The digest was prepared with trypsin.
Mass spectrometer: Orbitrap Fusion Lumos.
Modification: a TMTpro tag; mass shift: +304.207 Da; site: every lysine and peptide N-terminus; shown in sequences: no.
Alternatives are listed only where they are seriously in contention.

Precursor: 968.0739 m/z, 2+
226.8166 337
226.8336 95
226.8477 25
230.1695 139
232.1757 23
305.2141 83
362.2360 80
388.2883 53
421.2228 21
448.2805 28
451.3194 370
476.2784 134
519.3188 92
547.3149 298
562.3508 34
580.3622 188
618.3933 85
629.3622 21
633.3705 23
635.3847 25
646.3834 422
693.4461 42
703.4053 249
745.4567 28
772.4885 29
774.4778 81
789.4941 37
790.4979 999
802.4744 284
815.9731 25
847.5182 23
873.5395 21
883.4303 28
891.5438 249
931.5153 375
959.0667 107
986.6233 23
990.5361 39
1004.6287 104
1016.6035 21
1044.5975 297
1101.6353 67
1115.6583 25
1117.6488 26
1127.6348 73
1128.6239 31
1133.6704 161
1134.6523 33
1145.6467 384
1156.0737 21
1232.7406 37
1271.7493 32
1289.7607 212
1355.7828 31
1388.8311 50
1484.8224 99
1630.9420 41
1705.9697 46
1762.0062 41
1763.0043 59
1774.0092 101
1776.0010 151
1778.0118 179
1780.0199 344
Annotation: [(451.32, "y1+"), (580.36, "y2+"), (693.45, "y3+"), (790.50, "y4+"), (891.54, "y5+"), (1004.63, "y6+"), (1133.67, "y7+"), (1232.74, "y8+"), (1289.76, "y9+"), (1388.83, "y10+"), (362.24, "b1+"), (476.28, "b2+"), (547.31, "b3+"), (646.38, "b4+"), (703.41, "b5+"), (802.47, "b6+"), (931.52, "b7+"), (1044.60, "b8+"), (1145.65, "b9+"), (1355.78, "b11+"), (1484.82, "b12+"), (562.35, "y2-H2O+"), (772.49, "y4-H2O+"), (873.54, "y5-H2O+"), (986.62, "y6-H2O+"), (1115.66, "y7-H2O+"), (1271.75, "y9-H2O+"), (629.36, "b4-NH3+"), (1127.63, "b9-H2O+"), (1128.62, "b9-NH3+"), (448.28, "a2+"), (519.32, "a3+"), (774.48, "a6+"), (1016.60, "a8+"), (1117.65, "a9+"), (959.07, "prec-H2O++"), (305.21, "cleaved tag")]
Shortlist:
1. GNAVGVELTPLEK (0.99)
Elemental formula: C74[13C]14H149N17[15N]4O26
Matched intensity: 73%
Backbone bonds with an ion: 12 of 12
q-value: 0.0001